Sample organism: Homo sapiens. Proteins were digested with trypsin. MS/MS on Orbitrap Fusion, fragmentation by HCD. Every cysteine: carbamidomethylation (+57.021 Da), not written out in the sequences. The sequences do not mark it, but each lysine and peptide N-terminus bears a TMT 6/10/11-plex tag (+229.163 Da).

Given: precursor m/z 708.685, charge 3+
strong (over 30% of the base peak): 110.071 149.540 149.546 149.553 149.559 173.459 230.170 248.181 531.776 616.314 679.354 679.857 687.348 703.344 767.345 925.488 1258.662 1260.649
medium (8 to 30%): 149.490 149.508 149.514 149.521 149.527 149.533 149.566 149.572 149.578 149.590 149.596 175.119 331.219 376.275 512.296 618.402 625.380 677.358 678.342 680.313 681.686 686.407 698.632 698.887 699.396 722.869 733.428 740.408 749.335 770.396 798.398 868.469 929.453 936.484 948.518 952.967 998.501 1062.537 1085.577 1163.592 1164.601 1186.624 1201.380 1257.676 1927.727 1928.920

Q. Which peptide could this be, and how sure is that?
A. M(ox)STDSPPTHGQDIHVTR (0.99)

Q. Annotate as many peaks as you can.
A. 110.071: immonium H; 175.119: y1; 230.170: whole tag; 512.296: y4; 531.776: y9²⁺; 616.314: b4-CH4SO; 625.380: y5; 679.354: y12²⁺; 679.857: y12²⁺ iso1; 680.313: b4; 687.348: precursor-CH4SO³⁺; 703.344: b5-CH4SO; 722.869: y13²⁺; 740.408: y6; 749.335: b5-H2O; 767.345: b5; 868.469: y7; 925.488: y8; 998.501: b8-CH4SO; 1062.537: y9; 1163.592: y10; 1164.601: y10 iso1; 1260.649: y11

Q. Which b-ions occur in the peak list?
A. b4 and b5.

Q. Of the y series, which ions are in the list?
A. y1, y4, y5, y6, y7, y8, y9, y10, y11, y12 and y13.

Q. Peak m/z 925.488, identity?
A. The peak at m/z 925.488 is y8: the last 8 residues (GQDIHVTR), charge 1+.

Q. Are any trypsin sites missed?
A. There are none.